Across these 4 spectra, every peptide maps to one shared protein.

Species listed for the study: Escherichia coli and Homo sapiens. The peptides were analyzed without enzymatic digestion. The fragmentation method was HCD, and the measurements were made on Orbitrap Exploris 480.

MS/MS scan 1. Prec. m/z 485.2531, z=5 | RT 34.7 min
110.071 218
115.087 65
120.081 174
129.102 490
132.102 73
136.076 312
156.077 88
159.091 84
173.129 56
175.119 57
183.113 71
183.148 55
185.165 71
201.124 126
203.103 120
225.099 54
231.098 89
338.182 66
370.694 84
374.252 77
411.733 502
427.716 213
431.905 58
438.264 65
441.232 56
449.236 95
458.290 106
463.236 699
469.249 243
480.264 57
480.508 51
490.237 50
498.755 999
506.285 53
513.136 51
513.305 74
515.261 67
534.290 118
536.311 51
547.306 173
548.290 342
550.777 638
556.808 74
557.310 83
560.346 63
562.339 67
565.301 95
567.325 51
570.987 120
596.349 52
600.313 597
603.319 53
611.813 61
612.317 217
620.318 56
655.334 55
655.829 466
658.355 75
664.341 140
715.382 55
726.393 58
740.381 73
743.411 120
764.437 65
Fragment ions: 374.252 is y3 +KRA, 411.733 is y6²⁺ +YRE, 469.249 is y7²⁺ +D, 550.777 is y8²⁺ +Y, 600.313 is y9²⁺ +V, 664.341 is y10²⁺ +Q, 603.319 is b5, 740.381 is b6 +H, 370.694 is b6²⁺, 427.716 is b7²⁺ +N, 463.236 is b8²⁺ +A, 498.755 is b9²⁺ +A, 548.290 is b10²⁺ +V, 612.317 is b11²⁺ +Q, 655.334 is y10-H2O²⁺, 655.829 is y10-NH3²⁺, 490.237 is b9-NH3²⁺, 110.071 is imm. H, 136.076 is imm. Y
Proposed peptides: {"SYRVPHNAAVQVYDYREKRA": "99%"}

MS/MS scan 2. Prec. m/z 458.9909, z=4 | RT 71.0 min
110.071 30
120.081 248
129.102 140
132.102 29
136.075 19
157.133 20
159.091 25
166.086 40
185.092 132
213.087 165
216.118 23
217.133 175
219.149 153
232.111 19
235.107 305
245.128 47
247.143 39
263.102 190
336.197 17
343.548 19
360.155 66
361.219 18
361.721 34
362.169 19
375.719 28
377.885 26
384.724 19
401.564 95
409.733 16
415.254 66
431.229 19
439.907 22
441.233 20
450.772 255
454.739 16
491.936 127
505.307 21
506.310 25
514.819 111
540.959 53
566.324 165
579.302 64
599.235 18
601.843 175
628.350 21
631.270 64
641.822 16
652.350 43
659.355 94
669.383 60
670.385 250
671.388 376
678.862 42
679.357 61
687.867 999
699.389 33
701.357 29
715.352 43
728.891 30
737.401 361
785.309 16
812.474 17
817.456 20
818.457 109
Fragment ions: 415.254 is y8²⁺, 450.772 is y9²⁺ +A, 514.819 is y10²⁺ +K, 343.548 is y10³⁺, 566.324 is y11²⁺ +C, 377.885 is y11³⁺, 601.843 is y12²⁺ +A, 401.564 is y12³⁺, 659.355 is y13²⁺ +D, 439.907 is y13³⁺, 687.867 is y14²⁺ +G, 737.401 is y15²⁺ +V, 491.936 is y15³⁺, 540.959 is y16³⁺ +F, 579.302 is y17³⁺ +D, 213.087 is b2 +PD, 360.155 is b3 +F, 631.270 is b6 +VGD, 628.350 is y6-NH3, 699.389 is y7-NH3, 812.474 is y8-NH3, 506.310 is y10-NH3²⁺, 678.862 is y14-H2O²⁺, 679.357 is y14-NH3²⁺, 728.891 is y15-NH3²⁺, 185.092 is a2, 454.739 is parent-NH3⁴⁺, 219.149 is internal FV-CO, 232.111 is internal CK, 235.107 is internal DF-CO, 247.143 is internal FV, 263.102 is internal DF, 362.169 is internal DFV, 120.081 is imm. F
Proposed peptides: {"PDFVGDACKAIASRVRGA": "99%"}

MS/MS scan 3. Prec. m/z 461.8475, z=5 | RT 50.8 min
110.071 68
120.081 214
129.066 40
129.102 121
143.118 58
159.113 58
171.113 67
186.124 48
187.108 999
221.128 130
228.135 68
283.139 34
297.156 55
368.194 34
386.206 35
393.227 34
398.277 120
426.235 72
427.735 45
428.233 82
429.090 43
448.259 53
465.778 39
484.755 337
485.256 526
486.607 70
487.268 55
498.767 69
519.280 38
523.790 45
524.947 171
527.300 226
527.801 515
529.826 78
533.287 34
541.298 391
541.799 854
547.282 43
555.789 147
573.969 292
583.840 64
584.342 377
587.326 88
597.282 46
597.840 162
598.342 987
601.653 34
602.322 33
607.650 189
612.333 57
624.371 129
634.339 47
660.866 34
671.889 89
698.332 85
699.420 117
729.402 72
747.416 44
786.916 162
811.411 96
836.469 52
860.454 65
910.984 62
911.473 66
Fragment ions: 465.778 is y8²⁺, 529.826 is y9²⁺ +K, 671.889 is y11²⁺ +FH, 448.259 is y11³⁺, 729.402 is y12²⁺ +D, 486.607 is y12³⁺, 786.916 is y13²⁺ +D, 524.947 is y13³⁺, 860.454 is y14²⁺ +F, 573.969 is y14³⁺, 910.984 is y15²⁺ +T, 607.650 is y15³⁺, 129.066 is b2 +GA, 228.135 is b3 +V, 386.206 is b5 +AS, 186.124 is y3-H2O²⁺, 368.194 is b5-H2O, 110.071 is imm. H, 120.081 is imm. F
Proposed peptides: {"GAVASVTFDDFHKNSARIIRT": "99%"}
Further peaks fit a co-eluting peptide: GKVIPELNGKLTGM[+15.9949]AFR, 4+, precursor 462.51. Ions: 393.227 is y3, 398.277 is b4, 597.282 is y5, 624.371 is b6, 698.332 is y6, 811.411 is y7

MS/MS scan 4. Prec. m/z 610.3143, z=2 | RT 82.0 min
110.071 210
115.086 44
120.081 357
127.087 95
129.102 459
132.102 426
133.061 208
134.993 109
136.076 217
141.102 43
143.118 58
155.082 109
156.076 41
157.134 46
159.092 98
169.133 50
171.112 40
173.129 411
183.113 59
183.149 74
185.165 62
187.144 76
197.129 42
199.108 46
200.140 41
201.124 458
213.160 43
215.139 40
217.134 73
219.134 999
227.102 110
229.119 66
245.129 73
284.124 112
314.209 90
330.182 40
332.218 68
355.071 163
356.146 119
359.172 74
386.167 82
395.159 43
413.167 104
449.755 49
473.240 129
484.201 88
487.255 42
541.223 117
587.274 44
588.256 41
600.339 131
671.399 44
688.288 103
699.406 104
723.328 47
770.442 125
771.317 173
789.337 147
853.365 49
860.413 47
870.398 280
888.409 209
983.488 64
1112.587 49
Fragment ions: 132.102 is y1 +L, 219.134 is y2 +S, 332.218 is y3 +L, 155.082 is b2 +GP, 284.124 is b3 +E, 413.167 is b4 +E, 541.223 is b5 +Q, 688.288 is b6 +F, 789.337 is b7 +T, 888.409 is b8 +V, 201.124 is y2-H2O, 314.209 is y3-H2O, 395.159 is b4-H2O, 870.398 is b8-H2O, 983.488 is b9-H2O, 127.087 is a2, 860.413 is a8, 185.165 is internal VL-CO, 199.108 is internal PE-CO, 213.160 is internal VL, 227.102 is internal PE, 356.146 is internal PEE, 484.201 is internal PEEQ, 120.081 is imm. F
Proposed peptides: {"GPEEQFTVLSL": "99%"}

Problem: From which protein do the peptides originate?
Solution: Major vault protein (MVP, Q14764, Homo sapiens).

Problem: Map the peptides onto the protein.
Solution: SYRVPHNAAVQVYDYREKRA (459-478), GPEEQFTVLSL (490-500), PDFVGDACKAIASRVRGA (565-582), GAVASVTFDDFHKNSARIIRT (581-601).

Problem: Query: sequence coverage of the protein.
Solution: In residues: 68 of 893, or 8%.